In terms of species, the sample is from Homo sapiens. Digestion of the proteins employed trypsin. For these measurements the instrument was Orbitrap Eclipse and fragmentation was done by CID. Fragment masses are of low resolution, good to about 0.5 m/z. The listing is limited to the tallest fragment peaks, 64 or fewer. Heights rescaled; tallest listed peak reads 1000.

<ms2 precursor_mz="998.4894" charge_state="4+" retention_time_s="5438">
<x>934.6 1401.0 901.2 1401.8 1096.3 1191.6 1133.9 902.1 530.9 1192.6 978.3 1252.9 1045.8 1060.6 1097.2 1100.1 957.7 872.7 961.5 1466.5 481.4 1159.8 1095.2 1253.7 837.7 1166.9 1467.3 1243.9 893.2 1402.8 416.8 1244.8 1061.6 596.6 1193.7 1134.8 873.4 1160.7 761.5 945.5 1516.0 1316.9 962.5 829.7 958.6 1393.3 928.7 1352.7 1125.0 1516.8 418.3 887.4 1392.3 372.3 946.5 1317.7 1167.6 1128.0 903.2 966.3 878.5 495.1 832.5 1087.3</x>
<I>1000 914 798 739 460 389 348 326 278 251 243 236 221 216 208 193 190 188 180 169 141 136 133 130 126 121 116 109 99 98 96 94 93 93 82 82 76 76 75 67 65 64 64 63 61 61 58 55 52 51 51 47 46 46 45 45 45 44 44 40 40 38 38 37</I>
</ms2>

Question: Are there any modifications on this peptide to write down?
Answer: Yes (a TMTpro tag on the N-terminus, carbamidomethylation on C20 and oxidation on M25).

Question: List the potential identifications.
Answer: (tmtpro)-IAGTNAEVMPAQWEFQIGPC(cam)EGISM(ox)GDHLWVAR [very strong, 98%]

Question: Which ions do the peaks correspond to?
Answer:
m/z 901.2: y16 2+
m/z 957.7: y17 2+
m/z 1095.2: y19 2+
m/z 1159.8: y20 2+
m/z 1316.9: y22 2+
m/z 1401.0: y24 2+
m/z 934.6: y24 3+
m/z 1466.5: y25 2+
m/z 1516.0: y26 2+
m/z 418.3: b1
m/z 761.5: b5
m/z 832.5: b6
m/z 416.8: b6 2+
m/z 961.5: b7
m/z 481.4: b7 2+
m/z 1060.6: b8
m/z 1191.6: b9
m/z 596.6: b9 2+
m/z 837.7: b13 2+
m/z 1096.3: b17 2+
m/z 878.5: y7-H2O
m/z 530.9: b8 2+ or y4
m/z 1252.9: y21 2+ or b20 2+
m/z 962.5: b7 iso1
m/z 1061.6: b8 iso1
m/z 1192.6: b9 iso1

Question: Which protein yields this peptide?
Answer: Glutamine synthetase (GLUL, P15104), residues 190 to 222.

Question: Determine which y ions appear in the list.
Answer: y16, y17, y19, y20, y22, y24, y25 and y26.

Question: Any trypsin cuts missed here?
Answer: No missed sites.